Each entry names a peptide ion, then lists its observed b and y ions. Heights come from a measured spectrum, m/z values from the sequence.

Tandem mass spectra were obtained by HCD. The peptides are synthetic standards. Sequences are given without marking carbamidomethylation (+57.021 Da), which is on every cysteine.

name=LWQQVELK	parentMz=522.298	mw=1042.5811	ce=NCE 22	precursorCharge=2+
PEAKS
* 147.113 [5] <y1>
* 260.197 [8] <y2>
* 300.171 [57] <b2>
* 372.716 [4] <y6 2+>
* 389.239 [5] <y3>
* 428.229 [7] <b3>
* 465.756 [21] <y7 2+>
* 488.308 [6] <y4>
* 556.288 [2] <b4>
* 616.366 [18] <y5>
* 655.356 [3] <b5>
* 744.425 [100] <y6>
* 784.399 [5] <b6>
* 897.483 [3] <b7>
* 930.504 [12] <y7>

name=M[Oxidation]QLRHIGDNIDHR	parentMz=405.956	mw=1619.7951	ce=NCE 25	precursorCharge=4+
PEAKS
* 156.593 [17] <y2 2+>
* 175.119 [29] <y1>
* 214.106 [5] <y3 2+>
* 270.648 [6] <y4 2+>
* 273.147 [3] <b4 2+>
* 276.101 [4] <b2>
* 312.178 [94] <y2>
* 327.670 [6] <y5 2+>
* 341.676 [5] <b5 2+>
* 359.513 [3] <y9 3+>
* 385.183 [9] <y6 2+>
* 389.185 [2] <b3>
* 398.218 [7] <b6 2+>
* 411.546 [6] <y10 3+>
* 413.694 [15] <y7 2+>
* 427.205 [65] <y3>
* 449.241 [18] <y11 3+>
* 470.236 [10] <y8 2+>
* 484.243 [29] <b8 2+>
* 491.927 [6] <y12 3+>
* 540.289 [5] <y4>
* 541.264 [100] <b9 2+>
* 545.286 [2] <b4>
* 597.806 [6] <b10 2+>
* 654.332 [2] <y5>
* 655.320 [7] <b11 2+>
* 682.345 [11] <b5>
* 826.380 [5] <y7>

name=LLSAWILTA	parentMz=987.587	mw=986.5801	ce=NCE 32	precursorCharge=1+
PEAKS
* 191.103 [7] <y2>
* 227.175 [41] <b2>
* 314.207 [13] <b3>
* 385.245 [38] <b4>
* 571.324 [100] <b5>
* 684.408 [51] <b6>

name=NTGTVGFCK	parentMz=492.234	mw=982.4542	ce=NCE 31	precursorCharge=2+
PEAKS
* 147.113 [9] <y1>
* 216.098 [39] <b2>
* 273.119 [4] <b3>
* 305.655 [3] <y5 2+>
* 307.143 [47] <y2>
* 374.167 [3] <b4>
* 454.212 [16] <y3>
* 511.233 [100] <y4>
* 610.302 [43] <y5>
* 711.349 [25] <y6>
* 768.371 [96] <y7>
* 869.419 [9] <y8>

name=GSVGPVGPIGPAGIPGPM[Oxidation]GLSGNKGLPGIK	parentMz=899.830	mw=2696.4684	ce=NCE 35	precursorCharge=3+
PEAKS
* 145.061 [1] <b2>
* 147.113 [9] <y1>
* 159.113 [1] <y3 2+>
* 244.129 [3] <b3>
* 260.197 [6] <y2>
* 301.151 [9] <b4>
* 317.218 [6] <y3>
* 398.203 [4] <b5>
* 414.271 [100] <y4>
* 442.272 [1] <y9 2+>
* 485.788 [2] <y10 2+>
* 497.272 [5] <b6>
* 527.355 [4] <y5>
* 554.293 [6] <b7>
* 570.840 [3] <y12 2+>
* 584.377 [13] <y6>
* 644.358 [1] <y13 2+>
* 651.346 [2] <b8>
* 692.884 [17] <y14 2+>
* 712.472 [6] <y7>
* 721.395 [8] <y15 2+>
* 764.430 [6] <b9>
* 769.922 [95] <y16 2+>
* 821.452 [4] <b10>
* 826.515 [3] <y8>
* 854.974 [2] <y18 2+>
* 883.536 [10] <y9>
* 939.019 [6] <y20 2+>
* 967.530 [8] <y21 2+>
* 970.568 [18] <y10>
* 1046.563 [6] <b13>
* 1072.598 [4] <y23 2+>
* 1083.652 [2] <y11>
* 1101.109 [4] <y24 2+>
* 1140.674 [9] <y12>
* 1159.647 [5] <b14>
* 1287.709 [2] <y13>
* 1320.731 [4] <y29 2+>
* 1384.762 [3] <y14>
* 1441.783 [3] <y15>
* 1538.836 [26] <y16>

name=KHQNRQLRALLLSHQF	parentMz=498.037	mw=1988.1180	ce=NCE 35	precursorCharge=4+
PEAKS
* 166.086 [100] <y1>
* 266.161 [4] <b2>
* 294.145 [22] <y2>
* 332.686 [3] <b5 2+>
* 394.220 [3] <b3>
* 431.204 [6] <y3>
* 453.257 [7] <b7 2+>
* 453.609 [5] <b11 3+>
* 491.304 [10] <b12 3+>
* 518.236 [4] <y4>
* 520.314 [20] <b13 3+>
* 566.001 [46] <b14 3+>
* 575.329 [17] <y14 3+>
* 608.687 [4] <b15 3+>
* 621.015 [48] <y15 3+>
* 623.368 [5] <b10 2+>
* 631.320 [4] <y5>
* 663.388 [3] <y11 2+>
* 679.910 [18] <b11 2+>
* 736.452 [25] <b12 2+>
* 744.404 [5] <y6>
* 779.968 [50] <b13 2+>
* 848.497 [8] <b14 2+>

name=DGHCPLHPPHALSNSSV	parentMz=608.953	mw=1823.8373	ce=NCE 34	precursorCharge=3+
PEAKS
* 118.086 [78] <y1>
* 173.056 [2] <b2>
* 205.118 [100] <y2>
* 292.150 [6] <y3>
* 310.115 [96] <b3>
* 409.174 [25] <b7 2+>
* 457.701 [4] <b8 2+>
* 470.145 [89] <b4>
* 493.225 [2] <y5>
* 506.227 [18] <b9 2+>
* 567.198 [7] <b5>
* 574.756 [68] <b10 2+>
* 610.275 [88] <b11 2+>
* 666.817 [38] <b12 2+>
* 680.282 [32] <b6>
* 710.333 [19] <b13 2+>
* 767.354 [25] <b14 2+>
* 810.870 [4] <b15 2+>
* 817.341 [59] <b7>
* 855.412 [6] <y16 2+>
* 914.394 [3] <b8>
* 1008.511 [3] <y10>
* 1148.505 [3] <b10>

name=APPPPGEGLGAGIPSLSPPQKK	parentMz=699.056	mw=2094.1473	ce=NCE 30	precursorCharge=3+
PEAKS
* 147.113 [4] <y1>
* 169.097 [42] <b2>
* 266.150 [11] <b3>
* 275.208 [3] <y2>
* 299.190 [2] <y5 2+>
* 342.706 [1] <y6 2+>
* 363.203 [4] <b4>
* 399.248 [1] <y7 2+>
* 403.266 [1] <y3>
* 442.764 [2] <y8 2+>
* 460.255 [1] <b5>
* 491.290 [100] <y9 2+>
* 500.319 [4] <y4>
* 547.832 [2] <y10 2+>
* 597.372 [36] <y5>
* 646.320 [1] <b7>
* 684.404 [17] <y6>
* 703.341 [2] <b8>
* 725.425 [1] <y15 2+>
* 797.488 [7] <y7>
* 816.425 [4] <b9>
* 866.983 [12] <y18 2+>
* 873.446 [7] <b10>
* 884.520 [10] <y8>
* 915.510 [35] <y19 2+>
* 944.484 [3] <b11>
* 964.036 [85] <y20 2+>
* 981.573 [69] <y9>
* 1001.505 [26] <b12>
* 1012.562 [1] <y21 2+>
* 1094.657 [1] <y10>
* 1114.589 [14] <b13>
* 1151.678 [2] <y11>
* 1279.737 [1] <y13>
* 1732.959 [1] <y18>

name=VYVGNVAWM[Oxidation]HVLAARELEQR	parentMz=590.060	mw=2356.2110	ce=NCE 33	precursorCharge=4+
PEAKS
* 175.119 [23] <y1>
* 263.139 [87] <b2>
* 303.178 [27] <y2>
* 441.249 [6] <y11 3+>
* 451.246 [5] <y7 2+>
* 486.765 [6] <y8 2+>
* 533.272 [4] <b5>
* 543.307 [20] <y9 2+>
* 545.304 [8] <y4>
* 552.288 [7] <y13 3+>
* 575.967 [42] <y14 3+>
* 592.841 [18] <y10 2+>
* 608.989 [16] <y15 3+>
* 661.370 [71] <y11 2+>
* 666.011 [36] <y17 3+>
* 674.347 [7] <y5>
* 693.355 [7] <b12 2+>
* 699.034 [22] <y18 3+>
* 734.888 [33] <y12 2+>
* 827.928 [73] <y13 2+>
* 863.446 [100] <y14 2+>
* 912.981 [16] <y15 2+>
* 998.513 [29] <y17 2+>

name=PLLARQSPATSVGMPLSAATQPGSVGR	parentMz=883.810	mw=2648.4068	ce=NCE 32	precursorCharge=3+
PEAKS
* 175.119 [11] <y1>
* 211.144 [24] <b2>
* 232.140 [7] <y2>
* 324.228 [5] <b3>
* 467.777 [7] <b9 2+>
* 475.262 [4] <y5>
* 518.301 [12] <b10 2+>
* 561.817 [14] <b11 2+>
* 572.309 [73] <y12 2+>
* 572.315 [73] <y6>
* 620.836 [17] <y13 2+>
* 639.862 [33] <b13 2+>
* 700.374 [19] <y7>
* 753.909 [6] <b15 2+>
* 766.457 [14] <b7>
* 801.421 [36] <y8>
* 872.458 [34] <y9>
* 934.547 [6] <b9>
* 943.496 [21] <y10>
* 1030.528 [42] <y11>
* 1035.595 [8] <b10>
* 1122.627 [9] <b11>
* 1143.612 [16] <y12>
* 1221.695 [10] <b12>
* 1240.664 [100] <y13>
* 1278.716 [21] <b13>
* 1371.705 [6] <y14>
* 1409.757 [44] <b14>
* 1428.726 [17] <y15>

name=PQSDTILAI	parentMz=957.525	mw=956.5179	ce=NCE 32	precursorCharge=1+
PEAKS
* 226.119 [100] <b2>
* 313.151 [43] <b3>
* 428.178 [100] <b4>
* 529.225 [57] <b5>
* 642.309 [36] <b6>
* 755.393 [12] <b7>
* 826.430 [5] <b8>

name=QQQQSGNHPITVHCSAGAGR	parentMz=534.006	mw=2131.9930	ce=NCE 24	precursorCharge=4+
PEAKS
* 175.119 [4] <y1>
* 257.124 [15] <b2>
* 339.653 [10] <y7 2+>
* 360.199 [3] <y4>
* 385.183 [5] <b3>
* 408.182 [9] <y8 2+>
* 409.208 [12] <y12 3+>
* 431.236 [8] <y5>
* 454.895 [3] <y13 3+>
* 485.908 [4] <b13 3+>
* 508.241 [3] <y10 2+>
* 511.916 [39] <y15 3+>
* 518.268 [15] <y6>
* 539.251 [3] <b14 3+>
* 540.927 [100] <y16 3+>
* 583.613 [54] <y17 3+>
* 613.309 [42] <y12 2+>
* 626.299 [39] <y18 3+>
* 678.299 [15] <y7>

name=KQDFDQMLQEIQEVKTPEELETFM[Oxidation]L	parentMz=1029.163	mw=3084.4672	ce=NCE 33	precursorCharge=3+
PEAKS
* 132.102 [3] <y1>
* 257.161 [4] <b2>
* 279.137 [100] <y2>
* 372.188 [12] <b3>
* 426.206 [22] <y3>
* 447.195 [7] <b7 2+>
* 503.737 [4] <b8 2+>
* 519.256 [5] <b4>
* 527.253 [5] <y4>
* 567.766 [4] <b9 2+>
* 632.287 [21] <b10 2+>
* 634.283 [11] <b5>
* 688.829 [4] <b11 2+>
* 752.859 [4] <b12 2+>
* 762.342 [12] <b6>
* 817.380 [15] <b13 2+>
* 893.382 [14] <b7>
* 981.485 [17] <b16 2+>
* 1006.466 [17] <b8>
* 1094.533 [5] <b18 2+>
* 1134.525 [10] <b9>
* 1159.054 [17] <b19 2+>
* 1215.597 [4] <b20 2+>
* 1330.642 [4] <b22 2+>
* 1376.651 [8] <b11>